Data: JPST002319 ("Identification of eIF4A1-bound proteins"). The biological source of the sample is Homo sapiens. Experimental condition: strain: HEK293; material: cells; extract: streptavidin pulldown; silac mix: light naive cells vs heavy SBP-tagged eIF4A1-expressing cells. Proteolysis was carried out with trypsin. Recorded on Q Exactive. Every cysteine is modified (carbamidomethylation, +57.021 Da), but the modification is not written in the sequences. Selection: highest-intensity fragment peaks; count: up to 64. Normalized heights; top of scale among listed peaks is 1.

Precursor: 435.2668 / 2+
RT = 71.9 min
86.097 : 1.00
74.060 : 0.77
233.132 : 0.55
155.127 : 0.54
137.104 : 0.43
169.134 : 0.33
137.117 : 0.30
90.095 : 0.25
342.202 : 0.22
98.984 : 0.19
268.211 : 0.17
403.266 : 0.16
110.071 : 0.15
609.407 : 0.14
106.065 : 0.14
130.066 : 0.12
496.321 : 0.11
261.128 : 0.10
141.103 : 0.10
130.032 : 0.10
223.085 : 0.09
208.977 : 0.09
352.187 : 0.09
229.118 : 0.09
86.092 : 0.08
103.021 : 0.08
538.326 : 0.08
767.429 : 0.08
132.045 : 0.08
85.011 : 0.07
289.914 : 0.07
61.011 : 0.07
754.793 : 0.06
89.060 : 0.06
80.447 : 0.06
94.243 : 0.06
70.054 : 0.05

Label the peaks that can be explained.
ion	m/z
imm. L/I	86.10
y1-H2O	137.12
y1	155.13
a2	233.13
b2	261.13
y2	268.21
internal-ILD	342.20
p-CH4SO++	403.27
y4	496.32
b5-CH4SO	538.33
y5	609.41

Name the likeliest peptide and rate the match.
M(+15.99)ILDLLK(+8.01) (near certain, 99%)

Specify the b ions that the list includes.
b2.

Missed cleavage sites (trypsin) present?
Zero.

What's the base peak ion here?
Assignment for m/z 86.097: imm. L/I, i.e. the immonium ion of leucine or isoleucine.

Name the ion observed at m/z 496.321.
m/z 496.321: y4, the last 4 residues (DLLK), charge 1+.